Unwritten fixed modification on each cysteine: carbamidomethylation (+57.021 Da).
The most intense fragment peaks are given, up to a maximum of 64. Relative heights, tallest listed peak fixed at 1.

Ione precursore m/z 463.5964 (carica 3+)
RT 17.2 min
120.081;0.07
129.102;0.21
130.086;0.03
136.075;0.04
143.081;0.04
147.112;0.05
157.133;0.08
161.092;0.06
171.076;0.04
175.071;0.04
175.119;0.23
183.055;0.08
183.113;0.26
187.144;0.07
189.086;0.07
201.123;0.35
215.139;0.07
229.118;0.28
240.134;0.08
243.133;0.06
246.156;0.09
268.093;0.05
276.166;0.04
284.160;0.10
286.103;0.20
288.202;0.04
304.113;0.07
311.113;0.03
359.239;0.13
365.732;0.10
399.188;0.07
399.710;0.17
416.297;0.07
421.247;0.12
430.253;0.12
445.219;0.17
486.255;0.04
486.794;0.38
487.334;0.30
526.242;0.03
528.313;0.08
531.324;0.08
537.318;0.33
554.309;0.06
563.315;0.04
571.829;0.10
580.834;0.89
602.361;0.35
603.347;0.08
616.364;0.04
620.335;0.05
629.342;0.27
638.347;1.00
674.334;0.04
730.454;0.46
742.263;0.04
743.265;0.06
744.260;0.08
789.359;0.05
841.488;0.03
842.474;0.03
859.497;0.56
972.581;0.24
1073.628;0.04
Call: LDSTLEKDKLAR - 99%
Monoisotopic mass: 1387.7671 Da | Error: +0.2 ppm | Intensity explained: 76% | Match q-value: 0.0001 | Precursor neutral mass: 1387.767 Da
Fragment assignments: [(175.12, "y1"), (246.16, "y2"), (359.24, "y3"), (487.33, "y4"), (602.36, "y5"), (730.45, "y6"), (365.73, "y6^2"), (859.50, "y7"), (430.25, "y7^2"), (972.58, "y8"), (486.79, "y8^2"), (1073.63, "y9"), (537.32, "y9^2"), (580.83, "y10^2"), (638.35, "y11^2"), (229.12, "b2"), (841.49, "y7-H2O"), (842.47, "y7-NH3"), (421.25, "y7-H2O^2"), (528.31, "y9-H2O^2"), (571.83, "y10-H2O^2"), (629.34, "y11-H2O^2"), (399.19, "b4-H2O"), (563.32, "b10-H2O^2"), (201.12, "a2"), (161.09, "int ST-CO"), (171.08, "int ST-H2O"), (187.14, "int TL-CO"), (189.09, "int ST"), (215.14, "int TL"), (243.13, "int LE"), (286.10, "int DST-H2O"), (304.11, "int DST"), (486.26, "int LEKD")]

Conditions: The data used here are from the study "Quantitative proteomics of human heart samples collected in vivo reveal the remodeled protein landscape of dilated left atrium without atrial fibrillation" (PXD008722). The sample was obtained from Homo sapiens. Experimental condition: material: right atrium biopsy; clinical group: mitral valve regurgitation; fraction: 9. Digestion was done with trypsin. Fragment spectra were generated by HCD and measured on Q Exactive.